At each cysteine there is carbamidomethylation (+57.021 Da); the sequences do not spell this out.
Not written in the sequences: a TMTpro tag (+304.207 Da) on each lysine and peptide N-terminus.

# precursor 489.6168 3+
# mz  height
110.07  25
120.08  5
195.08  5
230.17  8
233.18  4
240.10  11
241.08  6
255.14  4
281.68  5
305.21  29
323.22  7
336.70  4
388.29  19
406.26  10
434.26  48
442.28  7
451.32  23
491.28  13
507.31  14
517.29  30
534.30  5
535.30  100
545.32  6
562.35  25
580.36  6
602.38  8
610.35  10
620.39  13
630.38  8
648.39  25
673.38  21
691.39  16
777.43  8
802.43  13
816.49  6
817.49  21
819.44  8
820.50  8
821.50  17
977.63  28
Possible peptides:
#1 ETIEQE[-18.0106]K: 75%
#2 ETIE[-18.0106]QEK: 10%
What each peak is (best match): QE[-18.0106] internal = 240.10, y2^2+ = 281.68, intact tag = 305.21, y3-H2O^2+ = 336.70, a1 = 406.26, b1 = 434.26, y1 = 451.32, a2 = 507.31, y6^2+ = 517.29, b2 = 535.30, y2-NH3 = 545.32, y2 = 562.35, a3 = 620.39, b3-H2O = 630.38, b3 = 648.39, y3-NH3 = 673.38, b4 = 777.43, y4-NH3 = 802.43

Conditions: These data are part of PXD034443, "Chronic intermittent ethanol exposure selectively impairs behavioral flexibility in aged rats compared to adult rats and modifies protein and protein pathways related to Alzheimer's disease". Sample source (organism): Rattus norvegicus. The sample: material: hippocampus; time: aged (70 weeks old at start); tmt mix: ethanol gavage and water gavage rats; fraction: 14. Protein cleavage by trypsin. The instrument used was Q Exactive HF.